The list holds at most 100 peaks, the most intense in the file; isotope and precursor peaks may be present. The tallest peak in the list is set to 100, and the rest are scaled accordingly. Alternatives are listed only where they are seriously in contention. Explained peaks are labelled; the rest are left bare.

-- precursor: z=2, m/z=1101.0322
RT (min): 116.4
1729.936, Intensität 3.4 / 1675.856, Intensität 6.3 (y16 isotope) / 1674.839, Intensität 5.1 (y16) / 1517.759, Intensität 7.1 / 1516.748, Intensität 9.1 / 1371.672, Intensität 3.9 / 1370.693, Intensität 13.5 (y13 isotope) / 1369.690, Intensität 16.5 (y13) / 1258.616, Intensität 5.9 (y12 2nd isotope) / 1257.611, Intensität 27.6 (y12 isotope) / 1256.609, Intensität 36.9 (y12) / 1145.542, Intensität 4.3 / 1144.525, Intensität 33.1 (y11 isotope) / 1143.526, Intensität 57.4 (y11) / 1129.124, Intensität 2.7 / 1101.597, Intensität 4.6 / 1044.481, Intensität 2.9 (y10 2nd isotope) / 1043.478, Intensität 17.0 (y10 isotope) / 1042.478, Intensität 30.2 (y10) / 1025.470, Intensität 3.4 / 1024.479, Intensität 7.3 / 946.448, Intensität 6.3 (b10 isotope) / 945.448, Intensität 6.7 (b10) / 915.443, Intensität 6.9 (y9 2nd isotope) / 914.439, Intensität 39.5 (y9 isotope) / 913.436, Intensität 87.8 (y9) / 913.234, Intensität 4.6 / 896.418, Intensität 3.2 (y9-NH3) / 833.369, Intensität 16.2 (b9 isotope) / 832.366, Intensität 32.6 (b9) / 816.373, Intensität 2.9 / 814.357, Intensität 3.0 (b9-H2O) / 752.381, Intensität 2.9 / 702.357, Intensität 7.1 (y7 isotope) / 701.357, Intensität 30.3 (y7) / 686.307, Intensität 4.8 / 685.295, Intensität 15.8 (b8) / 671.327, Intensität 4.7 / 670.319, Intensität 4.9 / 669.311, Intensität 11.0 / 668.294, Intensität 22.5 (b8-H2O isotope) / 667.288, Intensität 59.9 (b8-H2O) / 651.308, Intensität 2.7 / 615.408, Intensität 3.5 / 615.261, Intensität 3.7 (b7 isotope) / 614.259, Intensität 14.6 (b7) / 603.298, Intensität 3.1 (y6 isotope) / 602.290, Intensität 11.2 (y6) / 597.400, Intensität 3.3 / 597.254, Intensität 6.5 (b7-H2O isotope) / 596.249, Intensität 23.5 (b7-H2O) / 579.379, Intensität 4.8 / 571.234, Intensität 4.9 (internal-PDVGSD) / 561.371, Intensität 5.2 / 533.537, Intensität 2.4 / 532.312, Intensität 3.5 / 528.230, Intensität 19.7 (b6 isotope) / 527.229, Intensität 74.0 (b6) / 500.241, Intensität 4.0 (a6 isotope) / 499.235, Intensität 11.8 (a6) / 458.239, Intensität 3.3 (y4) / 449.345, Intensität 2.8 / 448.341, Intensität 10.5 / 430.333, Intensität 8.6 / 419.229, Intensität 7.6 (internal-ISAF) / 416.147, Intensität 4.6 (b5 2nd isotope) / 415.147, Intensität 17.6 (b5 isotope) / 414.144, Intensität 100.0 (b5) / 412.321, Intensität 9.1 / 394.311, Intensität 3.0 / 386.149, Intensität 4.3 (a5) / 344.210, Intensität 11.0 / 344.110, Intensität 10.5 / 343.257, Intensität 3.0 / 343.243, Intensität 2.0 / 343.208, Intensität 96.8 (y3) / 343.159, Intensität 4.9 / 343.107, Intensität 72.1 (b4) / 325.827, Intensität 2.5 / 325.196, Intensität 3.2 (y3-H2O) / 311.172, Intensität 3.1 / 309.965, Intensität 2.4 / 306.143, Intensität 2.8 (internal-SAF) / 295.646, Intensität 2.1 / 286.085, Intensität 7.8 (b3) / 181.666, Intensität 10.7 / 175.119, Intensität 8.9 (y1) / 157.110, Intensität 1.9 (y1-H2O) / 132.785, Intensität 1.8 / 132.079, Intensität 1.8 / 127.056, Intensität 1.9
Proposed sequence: C(+39.99)AAGAISAFLLTEPDVGSDPAR (medium)
Measured neutral mass: 2200.050 Da

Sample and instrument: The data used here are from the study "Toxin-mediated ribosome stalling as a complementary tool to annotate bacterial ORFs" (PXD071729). Biological source: Mycobacterium tuberculosis H37Rv. Proteolysis was carried out with trypsin. Measurements were performed with Orbitrap Eclipse as the instrument.